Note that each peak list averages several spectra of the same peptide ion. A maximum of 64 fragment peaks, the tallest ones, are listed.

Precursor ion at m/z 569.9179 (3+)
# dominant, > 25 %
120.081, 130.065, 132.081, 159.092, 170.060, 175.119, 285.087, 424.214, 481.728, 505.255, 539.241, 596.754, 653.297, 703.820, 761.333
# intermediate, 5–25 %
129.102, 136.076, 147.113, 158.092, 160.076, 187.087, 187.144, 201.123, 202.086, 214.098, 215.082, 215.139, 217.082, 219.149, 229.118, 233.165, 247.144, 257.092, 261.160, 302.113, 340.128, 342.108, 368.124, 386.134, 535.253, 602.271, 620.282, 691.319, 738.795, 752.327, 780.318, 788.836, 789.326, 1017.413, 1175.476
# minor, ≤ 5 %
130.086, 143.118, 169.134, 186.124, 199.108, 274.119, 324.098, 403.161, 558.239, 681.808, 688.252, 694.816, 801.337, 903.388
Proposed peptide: WDTLDDDRAN(+0.98)GC(+57.02)IR - 0.99
Mods: deamidation on N10 and carbamidomethylation on C12; Share of listed intensity explained: 58%; Source protein: Dihydroxy-acid dehydratase (ilvD, P05791); Position in protein: 397-410; Taxon: Escherichia coli; Order not fixed by the main ion series: G11-I13
Fragment ions: W immonium (159.092), y12²⁺ (703.820), y13²⁺ (761.333), y8²⁺ (481.728), y4 (505.255), y10²⁺ (596.754), y11²⁺ (653.297), y9²⁺ (539.241), y1 (175.119), y7²⁺ (424.214), int(LD-CO) (201.123), b2 (302.113), int(TL-CO) (187.144), y13-H2O²⁺ (752.327), y5 (620.282), y6 (691.319), int(LD) (229.118), int(DT) (217.082), y10-NH3 (1175.476), y1-NH3 (158.092), int(TL) (215.139), b3 (403.161), y12-H2O²⁺ (694.816), a2 (274.119)

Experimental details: Sample species: Escherichia coli. Spectra were acquired by HCD fragmentation.